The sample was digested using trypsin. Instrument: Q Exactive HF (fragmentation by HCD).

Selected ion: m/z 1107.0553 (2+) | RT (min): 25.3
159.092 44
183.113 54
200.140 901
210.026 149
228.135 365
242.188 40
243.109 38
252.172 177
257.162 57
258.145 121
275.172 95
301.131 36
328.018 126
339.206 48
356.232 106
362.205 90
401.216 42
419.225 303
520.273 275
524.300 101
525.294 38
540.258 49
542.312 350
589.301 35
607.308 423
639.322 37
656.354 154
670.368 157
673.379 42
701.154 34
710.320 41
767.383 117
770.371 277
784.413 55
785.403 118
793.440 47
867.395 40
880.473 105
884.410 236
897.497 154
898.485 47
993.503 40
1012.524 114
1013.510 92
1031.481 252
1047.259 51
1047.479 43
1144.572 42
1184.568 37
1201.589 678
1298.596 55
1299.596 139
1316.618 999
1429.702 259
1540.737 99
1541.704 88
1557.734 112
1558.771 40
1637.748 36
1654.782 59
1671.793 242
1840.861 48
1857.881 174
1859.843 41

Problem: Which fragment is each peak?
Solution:
m/z 275.172: y2
m/z 362.205: y3
m/z 419.225: y4
m/z 520.273: y5
m/z 607.308: y6
m/z 770.371: y7
m/z 884.410: y8
m/z 1031.481: y9
m/z 1144.572: y10
m/z 1201.589: y11
m/z 1316.618: y12
m/z 1429.702: y13
m/z 1671.793: y15
m/z 1857.881: y16
m/z 993.503: y17^2
m/z 228.135: b2
m/z 356.232: b3
m/z 542.312: b4
m/z 656.354: b5
m/z 784.413: b6
m/z 897.497: b7
m/z 1012.524: b8
m/z 257.162: y2-H2O
m/z 258.145: y2-NH3
m/z 401.216: y4-H2O
m/z 589.301: y6-H2O
m/z 867.395: y8-NH3
m/z 1184.568: y11-NH3
m/z 1298.596: y12-H2O
m/z 1299.596: y12-NH3
m/z 1540.737: y14-NH3
m/z 1654.782: y15-NH3
m/z 1840.861: y16-NH3
m/z 339.206: b3-NH3
m/z 524.300: b4-H2O
m/z 639.322: b5-NH3
m/z 767.383: b6-NH3
m/z 880.473: b7-NH3
m/z 200.140: a2
m/z 242.188: int IK
m/z 243.109: int NQ
m/z 301.131: int WN
m/z 159.092: immonium W

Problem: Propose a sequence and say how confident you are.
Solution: NIKWNQIN(+0.98)GLFNYSTGSQK
Match confidence: confident

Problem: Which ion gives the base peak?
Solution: Identity of m/z 1316.618: y12 - the last 12 residues (NGLFNYSTGSQK), charge 1+.

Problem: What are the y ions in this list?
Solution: y2, y3, y4, y5, y6, y7, y8, y9, y10, y11, y12, y13, y15, y16 and y17.